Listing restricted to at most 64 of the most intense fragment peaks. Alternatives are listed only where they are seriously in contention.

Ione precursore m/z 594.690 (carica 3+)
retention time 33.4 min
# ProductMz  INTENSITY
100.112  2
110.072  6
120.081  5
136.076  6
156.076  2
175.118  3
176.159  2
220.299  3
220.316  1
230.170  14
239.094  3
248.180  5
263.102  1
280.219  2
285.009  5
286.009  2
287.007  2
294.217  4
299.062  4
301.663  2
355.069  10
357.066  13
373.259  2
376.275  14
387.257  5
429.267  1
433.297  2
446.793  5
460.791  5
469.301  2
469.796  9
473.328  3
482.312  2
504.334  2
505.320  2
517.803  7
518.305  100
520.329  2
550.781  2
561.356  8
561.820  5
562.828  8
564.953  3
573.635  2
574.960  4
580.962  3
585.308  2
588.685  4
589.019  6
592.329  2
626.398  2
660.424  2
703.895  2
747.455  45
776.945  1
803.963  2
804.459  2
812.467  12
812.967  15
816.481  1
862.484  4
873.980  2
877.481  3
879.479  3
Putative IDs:
  (tmt)-K(tmt)WFN(deam)SVGQK(tmt) (99%)
Mods: a TMT 6/10/11-plex tag on the N-terminus, a TMT 6/10/11-plex tag on K1, deamidation on N4 and a TMT 6/10/11-plex tag on K9; Chemical formula: C75[13C]12H135N16[15N]3O20; Calculated monoisotopic mass: 1781.0444 Da; Matched intensity: 56%; Backbone bonds with an ion: 8 of 8; From protein: Alcohol dehydrogenase (DQK91_04400, A0A6P1ZLB7); Residues: 343-351; Taxon: Oceanidesulfovibrio marinus; Precursor neutral mass: 1781.048 Da
Interpreted peaks: 120.081 [immonium F], 230.170 [tag ion], 263.102 [int(FN(deam))], 294.217 [b(1)++], 376.275 [y(1)], 387.257 [b(2)++], 460.791 [b(3)++], 504.334 [y(2)], 518.305 [b(4)++], 561.356 [y(3)], 561.820 [b(5)++], 588.685 [precursor-H2O+++], 589.019 [precursor-H2O+++ iso1], 660.424 [y(4)], 703.895 [b(8)++], 747.455 [y(5)], 862.484 [y(6)]

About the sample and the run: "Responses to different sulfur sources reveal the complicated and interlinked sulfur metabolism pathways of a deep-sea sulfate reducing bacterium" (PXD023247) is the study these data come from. Species of origin: Oceanidesulfovibrio marinus. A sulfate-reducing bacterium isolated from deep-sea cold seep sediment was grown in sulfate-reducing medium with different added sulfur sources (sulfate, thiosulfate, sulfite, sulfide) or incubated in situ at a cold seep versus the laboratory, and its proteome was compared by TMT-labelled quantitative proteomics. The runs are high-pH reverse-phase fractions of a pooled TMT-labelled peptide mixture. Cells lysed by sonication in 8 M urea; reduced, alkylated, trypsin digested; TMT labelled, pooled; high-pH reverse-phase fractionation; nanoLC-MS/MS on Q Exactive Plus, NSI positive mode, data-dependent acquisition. The sample: run type: fraction series; strain: CS1; material: cells. The protein sample was treated with trypsin for digestion. Precursors were fragmented using HCD; instrument: Q Exactive Plus.